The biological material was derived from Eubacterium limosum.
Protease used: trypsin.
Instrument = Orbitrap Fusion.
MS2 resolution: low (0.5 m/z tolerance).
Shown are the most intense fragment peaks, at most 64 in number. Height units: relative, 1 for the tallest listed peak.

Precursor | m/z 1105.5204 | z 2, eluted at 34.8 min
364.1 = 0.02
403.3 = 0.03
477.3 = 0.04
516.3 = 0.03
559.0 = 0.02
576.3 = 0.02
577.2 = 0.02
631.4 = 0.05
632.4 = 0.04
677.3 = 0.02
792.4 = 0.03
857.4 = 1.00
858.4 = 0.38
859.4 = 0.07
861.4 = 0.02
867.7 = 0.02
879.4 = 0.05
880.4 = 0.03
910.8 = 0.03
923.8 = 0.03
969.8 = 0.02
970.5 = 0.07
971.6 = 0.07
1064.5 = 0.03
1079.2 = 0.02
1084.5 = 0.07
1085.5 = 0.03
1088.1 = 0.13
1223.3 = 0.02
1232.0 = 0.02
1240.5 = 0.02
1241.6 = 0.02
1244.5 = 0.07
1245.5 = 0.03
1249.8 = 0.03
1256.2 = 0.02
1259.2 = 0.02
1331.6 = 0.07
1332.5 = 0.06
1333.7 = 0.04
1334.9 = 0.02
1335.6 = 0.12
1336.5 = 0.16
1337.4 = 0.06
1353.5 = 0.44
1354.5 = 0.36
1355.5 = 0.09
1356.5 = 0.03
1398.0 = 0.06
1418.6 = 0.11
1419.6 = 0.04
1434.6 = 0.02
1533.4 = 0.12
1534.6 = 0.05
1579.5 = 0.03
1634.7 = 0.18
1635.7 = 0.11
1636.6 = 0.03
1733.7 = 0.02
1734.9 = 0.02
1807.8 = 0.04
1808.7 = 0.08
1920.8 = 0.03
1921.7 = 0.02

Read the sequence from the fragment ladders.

At charge 2+, a precursor m/z of 1105.5204 gives a neutral mass of 2209.026 Da.

Beginning at water plus a proton (19.018), read the y ions from the C-terminus:
y? 403.3: +384.3 = an unassigned stretch
y? 516.3: +113.0 = L/I
y? 631.4: +115.1 = D
y? 857.4: +226.0 = a gap that may be E + P, or L/I + L/I (this step gives no order)
y? 970.5: +113.1 = L/I
y? 1084.5: +114.0 = N
y? 1244.5: +160.0 = C(+57.02)
y? 1331.6: +87.1 = S
y? 1418.6: +87.0 = S
y? 1533.4: +114.8 = D
y? 1634.7: +101.3 = T
y? 1733.7: +99.0 = V
Whole peptide (MH+) minus the last y ion: 476.3 = an unassigned stretch

b ions in order from the N-terminus, measured from a proton (1.007):
b? 364.1: +363.1 = an unassigned stretch
b? 477.3: +113.2 = L/I
b? 576.3: +99.0 = V
b? 677.3: +101.0 = T
b? 792.4: +115.1 = D
b? 879.4: +87.0 = S
b? 1240.5: +361.1 = an unassigned stretch
b? 1353.5: +113.0 = L/I
b? 1579.5: +226.0 = a gap that may be E + P, or L/I + L/I (this step gives no order)
b? 1807.8: +228.3 = a gap that may be D + L/I, or E + V, or M + P, or N + N (this step gives no order)
b? 1920.8: +113.0 = L/I
(MH+ - H2O) less the final b ion: 271.2 = a gap that may be D + R (this step gives no order)

Sequence with mass gaps: [363.1]LVTDSSC[Carbamidomethyl]NL[226.0]DLL[271.2]. Read L as L or I.

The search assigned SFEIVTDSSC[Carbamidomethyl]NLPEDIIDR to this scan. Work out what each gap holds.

363.1: SFE, 363.143 by calculation
226.0: PE, 226.095 by calculation
271.2: DR, 271.128 by calculation
Peptide mass: 2209.021 Da (calculated).

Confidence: near certain
Fragment matches: 403.3 y3 | 516.3 y4 | 631.4 y5 | 857.4 y7 | 970.5 y8 | 1084.5 y9 | 1244.5 y10 | 1331.6 y11 | 1418.6 y12 | 1533.4 y13 | 1634.7 y14 | 1733.7 y15 | 923.8 y16++ | 364.1 b3 | 477.3 b4 | 576.3 b5 | 677.3 b6 | 792.4 b7 | 879.4 b8 | 1240.5 b11 | 1353.5 b12 | 1579.5 b14 | 1807.8 b16 | 1920.8 b17 | 861.4 b8-H2O | 1335.6 b12-H2O | 1336.5 b12-NH3 | 858.4 y7 M+1 | 880.4 b8 M+1 | 1085.5 y9 M+1 | 1241.6 b11 M+1 | 1245.5 y10 M+1 | 1332.5 y11 M+1 | 1337.4 b12-NH3 M+1 | 1354.5 b12 M+1 | 1419.6 y12 M+1 | 1534.6 y13 M+1 | 1635.7 y14 M+1 | 1734.9 y15 M+1 | 1921.7 b17 M+1